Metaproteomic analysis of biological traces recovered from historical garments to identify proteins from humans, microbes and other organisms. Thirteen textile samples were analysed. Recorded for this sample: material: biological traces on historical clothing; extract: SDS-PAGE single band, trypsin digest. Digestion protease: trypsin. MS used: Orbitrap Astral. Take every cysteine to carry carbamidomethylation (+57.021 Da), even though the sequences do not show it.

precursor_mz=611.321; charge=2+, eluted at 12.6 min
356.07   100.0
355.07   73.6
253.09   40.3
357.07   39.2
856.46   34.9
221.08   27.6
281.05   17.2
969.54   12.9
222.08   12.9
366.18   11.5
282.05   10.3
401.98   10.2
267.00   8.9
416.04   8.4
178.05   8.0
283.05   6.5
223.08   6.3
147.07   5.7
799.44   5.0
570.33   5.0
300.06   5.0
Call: DHIGGTAPAQVR (fairly confident, 90%)
Explained intensity: 24% | Backbone bonds with an ion: 4 of 11 | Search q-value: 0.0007
Marked peaks:
- 253.09: b2
- 856.46: y9
- 969.54: y10
- 366.18: b3
- 799.44: y8
- 570.33: y5